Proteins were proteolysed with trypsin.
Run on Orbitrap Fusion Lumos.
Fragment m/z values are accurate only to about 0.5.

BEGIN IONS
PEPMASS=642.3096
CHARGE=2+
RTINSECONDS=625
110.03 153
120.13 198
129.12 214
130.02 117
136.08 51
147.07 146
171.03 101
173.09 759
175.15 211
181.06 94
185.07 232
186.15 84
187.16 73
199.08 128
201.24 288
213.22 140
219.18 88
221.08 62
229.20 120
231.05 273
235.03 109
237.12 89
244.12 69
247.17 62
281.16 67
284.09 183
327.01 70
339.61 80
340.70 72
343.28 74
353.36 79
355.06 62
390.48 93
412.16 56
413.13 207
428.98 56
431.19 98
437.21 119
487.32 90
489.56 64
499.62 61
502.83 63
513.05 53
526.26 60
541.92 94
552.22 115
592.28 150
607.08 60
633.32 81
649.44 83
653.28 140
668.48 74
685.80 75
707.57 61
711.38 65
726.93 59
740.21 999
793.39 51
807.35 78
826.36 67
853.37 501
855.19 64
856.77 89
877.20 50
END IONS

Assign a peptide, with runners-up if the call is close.
SLTEISTDFDR
How sure: firm
Not ruled out: none close

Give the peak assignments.
m/z 740.21: y6
m/z 173.09: a2
m/z 853.37: y7
m/z 201.24: b2
m/z 175.15: y1
m/z 413.13: b4-H2O
m/z 120.13: immonium F
m/z 284.09: b3-H2O
m/z 653.28: y5
m/z 437.21: y3
m/z 552.22: y4
m/z 431.19: b4
m/z 633.32: prec-H2O 2+
m/z 526.26: b5-H2O

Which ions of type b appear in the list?
b2 and b4.

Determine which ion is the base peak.
Peak m/z 740.21 -> y6: the last 6 residues (STDFDR), charge 1+.

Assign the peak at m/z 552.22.
At m/z 552.22: y4, corresponding to the last 4 residues (DFDR), charge 1+.

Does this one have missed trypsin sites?
Missed cleavages: none.